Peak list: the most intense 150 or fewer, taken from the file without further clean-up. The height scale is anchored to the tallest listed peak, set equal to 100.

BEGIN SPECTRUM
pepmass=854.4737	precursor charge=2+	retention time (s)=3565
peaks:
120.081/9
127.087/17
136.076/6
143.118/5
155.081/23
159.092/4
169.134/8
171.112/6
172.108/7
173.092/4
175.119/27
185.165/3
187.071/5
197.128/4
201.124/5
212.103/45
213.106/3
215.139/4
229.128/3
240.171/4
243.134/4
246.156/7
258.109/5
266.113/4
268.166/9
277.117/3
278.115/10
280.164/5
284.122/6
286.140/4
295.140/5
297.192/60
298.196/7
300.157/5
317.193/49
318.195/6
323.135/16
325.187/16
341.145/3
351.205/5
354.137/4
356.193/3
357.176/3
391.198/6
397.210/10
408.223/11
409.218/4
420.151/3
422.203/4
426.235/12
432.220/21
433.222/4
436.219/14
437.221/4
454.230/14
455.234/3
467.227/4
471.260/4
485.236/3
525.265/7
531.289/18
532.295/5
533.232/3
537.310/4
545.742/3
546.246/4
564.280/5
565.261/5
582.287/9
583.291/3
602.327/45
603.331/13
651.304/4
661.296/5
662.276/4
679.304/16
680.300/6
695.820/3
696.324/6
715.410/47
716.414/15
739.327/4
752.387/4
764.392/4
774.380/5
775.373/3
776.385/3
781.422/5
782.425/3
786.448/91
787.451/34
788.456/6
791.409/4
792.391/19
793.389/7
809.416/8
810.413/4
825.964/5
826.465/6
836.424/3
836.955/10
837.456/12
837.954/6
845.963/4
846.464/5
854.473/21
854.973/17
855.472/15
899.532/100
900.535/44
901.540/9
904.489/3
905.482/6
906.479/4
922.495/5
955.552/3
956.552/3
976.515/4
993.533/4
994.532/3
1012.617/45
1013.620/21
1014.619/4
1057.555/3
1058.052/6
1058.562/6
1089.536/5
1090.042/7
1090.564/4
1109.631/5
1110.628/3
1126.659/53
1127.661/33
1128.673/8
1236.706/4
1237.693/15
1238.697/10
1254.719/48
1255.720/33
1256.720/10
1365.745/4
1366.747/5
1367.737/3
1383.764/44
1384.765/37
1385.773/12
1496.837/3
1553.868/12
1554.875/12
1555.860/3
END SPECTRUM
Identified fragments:
127.087: a2
143.118: int GL-CO
155.081: b2
171.112: int GL
175.119: y1
187.071: int DA
212.103: b3
213.106: b3 isotope
215.139: int LE-CO
229.128: y2-NH3
243.134: int LE
246.156: y2
258.109: int EQ
268.166: int PGL
286.140: int AVD
297.192: a4
298.196: a4 isotope
300.157: int GLE
317.193: y3
318.195: y3 isotope
325.187: b4
356.193: int QNL
357.176: int AVDA
397.210: int PGLE
426.235: a5
432.220: y4
433.222: y4 isotope
436.219: b5-H2O
437.221: b5-H2O isotope
454.230: b5
455.234: b5 isotope
485.236: int LEQN
525.265: int PGLEQ
531.289: y5
532.295: y5 isotope
564.280: b6-H2O
565.261: b6-NH3
582.287: b6
583.291: b6 isotope
602.327: y6
603.331: y6 isotope
679.304: b7-NH3
715.410: y7
716.414: y7 isotope
781.422: a8
782.425: a8 isotope
786.448: y8
787.451: y8 isotope
788.456: y8 2nd isotope
791.409: b8-H2O
792.391: b8-NH3
793.389: b8-NH3 isotope
809.416: b8
810.413: b8 isotope
825.964: y16^2
826.465: y16^2 isotope
845.963: prec-NH3^2
846.464: prec-NH3^2 isotope
854.473: prec^2
854.973: prec^2 isotope
855.472: prec^2 2nd isotope
899.532: y9
900.535: y9 isotope
901.540: y9 2nd isotope
904.489: b9-H2O
905.482: b9-NH3
906.479: b9-NH3 isotope
922.495: b9
976.515: b10-NH3
993.533: b10
994.532: b10 isotope
1012.617: y10
1013.620: y10 isotope
1014.619: y10 2nd isotope
1109.631: y11-NH3
1110.628: y11-NH3 isotope
1126.659: y11
1127.661: y11 isotope
1128.673: y11 2nd isotope
1236.706: y12-H2O
1237.693: y12-NH3
1238.697: y12-NH3 isotope
1254.719: y12
1255.720: y12 isotope
1256.720: y12 2nd isotope
1365.745: y13-H2O
1366.747: y13-H2O isotope
1383.764: y13
1384.765: y13 isotope
1385.773: y13 2nd isotope
1496.837: y14
1553.868: y15
1554.875: y15 isotope
Candidate sequences:
#1 GPGLEQNLLALAVDAAR: almost certain
Mods: none
Precursor mass error: +0.8 ppm
Explained intensity: 83%
Cleavages seen: 16 of 16
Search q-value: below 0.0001
From protein: methylmalonyl-CoA mutase (mutB, Q0RFZ8)
Residues: 524-540
Organism: Frankia alni
Measured neutral mass: 1706.933 Da

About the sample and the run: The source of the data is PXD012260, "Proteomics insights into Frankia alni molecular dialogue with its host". The sample is from Frankia alni ACN14a. Sample conditions: strain: ACN14a. Cleaved with trypsin. The mass spectrometer was Q Exactive.